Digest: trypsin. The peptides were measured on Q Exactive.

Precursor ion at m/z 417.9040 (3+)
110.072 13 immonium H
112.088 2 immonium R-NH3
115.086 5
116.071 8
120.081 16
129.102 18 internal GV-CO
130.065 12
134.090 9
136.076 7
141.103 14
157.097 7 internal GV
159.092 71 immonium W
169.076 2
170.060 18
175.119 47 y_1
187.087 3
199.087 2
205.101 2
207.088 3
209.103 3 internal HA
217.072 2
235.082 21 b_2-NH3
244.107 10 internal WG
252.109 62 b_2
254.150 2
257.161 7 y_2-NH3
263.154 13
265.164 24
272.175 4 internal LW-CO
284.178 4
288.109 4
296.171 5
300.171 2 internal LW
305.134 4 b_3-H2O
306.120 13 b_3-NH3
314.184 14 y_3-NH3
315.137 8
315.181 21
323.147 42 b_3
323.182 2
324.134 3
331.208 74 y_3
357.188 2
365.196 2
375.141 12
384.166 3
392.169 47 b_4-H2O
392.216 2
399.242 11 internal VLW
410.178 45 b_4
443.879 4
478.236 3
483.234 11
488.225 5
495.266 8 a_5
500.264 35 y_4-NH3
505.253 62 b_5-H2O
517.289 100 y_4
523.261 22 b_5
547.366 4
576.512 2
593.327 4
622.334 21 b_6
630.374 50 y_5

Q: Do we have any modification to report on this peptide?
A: No modifications to list.

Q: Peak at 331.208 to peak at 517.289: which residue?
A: Here the gap is 186.081, a match for tryptophan (W) with its residue mass of 186.079.

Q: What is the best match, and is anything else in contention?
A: NHASIVLWGVR (99%)

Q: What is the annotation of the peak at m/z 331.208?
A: Ion y_3 is the peak at m/z 331.208: the last 3 residues (GVR), charge 1+.

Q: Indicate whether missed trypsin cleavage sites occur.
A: There are none.

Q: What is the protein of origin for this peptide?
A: Beta-galactosidase (lacZ, A0A0B7GXG2, Treponema phagedenis), residues 383 to 393.